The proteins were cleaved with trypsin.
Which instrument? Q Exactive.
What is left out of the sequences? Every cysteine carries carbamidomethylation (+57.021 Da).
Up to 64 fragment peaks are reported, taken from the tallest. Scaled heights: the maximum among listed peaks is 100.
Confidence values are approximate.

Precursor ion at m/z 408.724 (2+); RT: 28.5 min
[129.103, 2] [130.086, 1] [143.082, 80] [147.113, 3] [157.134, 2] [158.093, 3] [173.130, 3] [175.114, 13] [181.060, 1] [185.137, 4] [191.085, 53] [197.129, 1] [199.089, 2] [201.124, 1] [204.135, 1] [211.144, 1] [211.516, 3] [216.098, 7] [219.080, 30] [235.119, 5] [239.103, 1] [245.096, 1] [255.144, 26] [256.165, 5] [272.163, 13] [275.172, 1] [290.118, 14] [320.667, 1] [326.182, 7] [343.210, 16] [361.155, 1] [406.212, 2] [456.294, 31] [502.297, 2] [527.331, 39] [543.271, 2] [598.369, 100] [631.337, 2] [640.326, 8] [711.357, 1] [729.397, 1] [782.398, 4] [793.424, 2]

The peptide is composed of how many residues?
A total of 8 residues.

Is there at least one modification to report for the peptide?
No modifications to list.

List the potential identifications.
SMAALAPR
How sure: almost certain, 99%
Not ruled out: n/a

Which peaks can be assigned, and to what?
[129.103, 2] [?] [130.086, 1] [?] [143.082, 80] [internal AA] [147.113, 3] [?] [157.134, 2] [?] [158.093, 3] [y1-NH3] [173.130, 3] [?] [175.114, 13] [?] [181.060, 1] [?] [185.137, 4] [?] [191.085, 53] [a2] [197.129, 1] [?] [199.089, 2] [?] [201.124, 1] [?] [204.135, 1] [?] [211.144, 1] [?] [211.516, 3] [?] [216.098, 7] [?] [219.080, 30] [b2] [235.119, 5] [?] [239.103, 1] [?] [245.096, 1] [?] [255.144, 26] [y2-NH3] [256.165, 5] [internal AAL] [272.163, 13] [?] [275.172, 1] [?] [290.118, 14] [b3] [320.667, 1] [?] [326.182, 7] [y3-NH3] [343.210, 16] [y3] [361.155, 1] [b4] [406.212, 2] [?] [456.294, 31] [y4] [502.297, 2] [?] [527.331, 39] [y5] [543.271, 2] [?] [598.369, 100] [y6] [631.337, 2] [?] [640.326, 8] [?] [711.357, 1] [?] [729.397, 1] [?] [782.398, 4] [?] [793.424, 2] [?]

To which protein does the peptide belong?
prephenate dehydratase (pheA, Q57FX7), residues 143 to 150.